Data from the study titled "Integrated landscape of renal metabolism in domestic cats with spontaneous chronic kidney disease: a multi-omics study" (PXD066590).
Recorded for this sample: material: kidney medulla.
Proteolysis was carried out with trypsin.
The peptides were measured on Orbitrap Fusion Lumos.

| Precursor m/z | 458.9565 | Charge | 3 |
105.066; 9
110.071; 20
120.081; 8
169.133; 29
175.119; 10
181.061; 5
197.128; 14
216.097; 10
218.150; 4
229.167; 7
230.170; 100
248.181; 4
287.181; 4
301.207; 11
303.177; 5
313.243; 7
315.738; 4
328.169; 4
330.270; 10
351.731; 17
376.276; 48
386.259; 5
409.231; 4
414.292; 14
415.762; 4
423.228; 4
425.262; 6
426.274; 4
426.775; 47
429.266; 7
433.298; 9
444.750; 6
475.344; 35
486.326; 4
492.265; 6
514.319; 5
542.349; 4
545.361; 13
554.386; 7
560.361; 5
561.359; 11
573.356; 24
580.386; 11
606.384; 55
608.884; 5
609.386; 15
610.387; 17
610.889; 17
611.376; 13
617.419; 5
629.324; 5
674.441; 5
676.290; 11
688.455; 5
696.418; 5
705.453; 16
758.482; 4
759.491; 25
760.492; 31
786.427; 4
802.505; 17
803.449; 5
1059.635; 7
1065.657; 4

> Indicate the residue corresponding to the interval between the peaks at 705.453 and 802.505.
A difference of 97.052 is observed; it matches proline (P), residue mass 97.053.

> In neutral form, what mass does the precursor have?
1373.848 Da = 3 × (m/z − 1.00728).

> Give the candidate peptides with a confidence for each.
SQK(+229.16)PVMVK(+229.16) (secure)

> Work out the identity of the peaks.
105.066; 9 [?]
110.071; 20 [?]
120.081; 8 [?]
169.133; 29 [?]
175.119; 10 [?]
181.061; 5 [?]
197.128; 14 [?]
216.097; 10 [b(2)]
218.150; 4 [?]
229.167; 7 [?]
230.170; 100 [whole tag]
248.181; 4 [?]
287.181; 4 [b(3)^2+]
301.207; 11 [?]
303.177; 5 [?]
313.243; 7 [?]
315.738; 4 [?]
328.169; 4 [internal PVM]
330.270; 10 [?]
351.731; 17 [?]
376.276; 48 [y(1)]
386.259; 5 [?]
409.231; 4 [?]
414.292; 14 [?]
415.762; 4 [?]
423.228; 4 [?]
425.262; 6 [?]
426.274; 4 [?]
426.775; 47 [?]
429.266; 7 [?]
433.298; 9 [?]
444.750; 6 [?]
475.344; 35 [y(2)]
486.326; 4 [?]
492.265; 6 [?]
514.319; 5 [?]
542.349; 4 [?]
545.361; 13 [a(3)]
554.386; 7 [internal K(+229.16)PV]
560.361; 5 [?]
561.359; 11 [?]
573.356; 24 [b(3)]
580.386; 11 [y(6)^2+]
606.384; 55 [y(3)]
608.884; 5 [?]
609.386; 15 [?]
610.387; 17 [?]
610.889; 17 [?]
611.376; 13 [?]
617.419; 5 [?]
629.324; 5 [?]
674.441; 5 [?]
676.290; 11 [?]
688.455; 5 [?]
696.418; 5 [?]
705.453; 16 [y(4)]
758.482; 4 [?]
759.491; 25 [?]
760.492; 31 [?]
786.427; 4 [?]
802.505; 17 [y(5)]
803.449; 5 [?]
1059.635; 7 [?]
1065.657; 4 [?]

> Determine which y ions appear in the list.
y1, y2, y3, y4, y5 and y6.

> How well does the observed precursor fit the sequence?
Calculated m/z 458.9563 implies an error of +0.5 ppm.

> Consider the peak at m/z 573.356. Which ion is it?
The ion b(3) gives the peak at m/z 573.356; it corresponds to the first 3 residues (SQK), charge 1+.

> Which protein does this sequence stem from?
Large ribosomal subunit protein eL28 (RPL28, A0ABI7YMG0), residues 148 to 155.